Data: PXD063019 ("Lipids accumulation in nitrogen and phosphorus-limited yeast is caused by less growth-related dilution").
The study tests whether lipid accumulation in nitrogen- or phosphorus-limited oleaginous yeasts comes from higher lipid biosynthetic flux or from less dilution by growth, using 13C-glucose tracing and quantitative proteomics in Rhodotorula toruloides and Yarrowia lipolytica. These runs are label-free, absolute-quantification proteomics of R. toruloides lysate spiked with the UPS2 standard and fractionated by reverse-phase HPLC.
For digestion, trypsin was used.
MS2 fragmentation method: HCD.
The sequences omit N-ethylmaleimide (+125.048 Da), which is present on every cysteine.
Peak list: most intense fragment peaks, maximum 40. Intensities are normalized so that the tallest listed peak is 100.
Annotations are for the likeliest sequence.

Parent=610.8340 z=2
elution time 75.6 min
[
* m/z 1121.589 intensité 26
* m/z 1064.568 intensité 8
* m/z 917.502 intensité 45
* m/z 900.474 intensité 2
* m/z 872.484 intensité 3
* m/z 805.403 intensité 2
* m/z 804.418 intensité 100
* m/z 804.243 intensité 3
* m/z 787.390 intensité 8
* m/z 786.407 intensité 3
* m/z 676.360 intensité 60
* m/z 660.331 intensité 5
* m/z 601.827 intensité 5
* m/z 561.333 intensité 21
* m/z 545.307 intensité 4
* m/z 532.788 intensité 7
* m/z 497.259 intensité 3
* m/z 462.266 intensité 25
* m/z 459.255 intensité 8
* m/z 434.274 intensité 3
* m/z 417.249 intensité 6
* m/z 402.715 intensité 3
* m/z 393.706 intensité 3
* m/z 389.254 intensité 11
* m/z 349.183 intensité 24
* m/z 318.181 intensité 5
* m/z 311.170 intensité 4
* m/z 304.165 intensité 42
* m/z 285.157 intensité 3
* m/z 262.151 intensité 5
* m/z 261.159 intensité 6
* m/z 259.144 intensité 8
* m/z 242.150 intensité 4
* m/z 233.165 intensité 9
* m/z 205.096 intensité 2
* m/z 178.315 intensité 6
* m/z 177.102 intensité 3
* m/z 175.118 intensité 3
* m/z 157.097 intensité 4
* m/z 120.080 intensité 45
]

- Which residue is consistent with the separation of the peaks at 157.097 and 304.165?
  Spacing 147.068 -> phenylalanine (F), residue mass 147.068.

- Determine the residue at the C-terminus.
  R, that is, arginine.

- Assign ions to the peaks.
  804.418: y7, 676.360: y6, 120.080: imm F, 917.502: y8, 304.165: b3, 1121.589: y10, 462.266: y4, 349.183: y3, 561.333: y5, 389.254: a4, 233.165: internal FL-CO, 787.390: y7-NH3, 1064.568: y9, 459.255: y8 2+, 532.788: y9 2+, 417.249: b4, 261.159: internal FL, 318.181: internal GFL, 601.827: prec-H2O 2+, 660.331: b6, 262.151: y2, 157.097: b2, 242.150: internal LQ, 545.307: b5, 402.715: y7 2+, 393.706: y7-H2O 2+, 786.407: y7-H2O, 872.484: b8, 175.118: y1, 177.102: internal GF-CO, 205.096: internal GF, 900.474: y8-NH3

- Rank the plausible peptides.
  {"VGFLQDVLSSR": "99%"}

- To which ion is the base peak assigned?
  The ion y7 accounts for m/z 804.418: the last 7 residues (QDVLSSR), charge 1+.

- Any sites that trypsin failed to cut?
  Zero missed sites.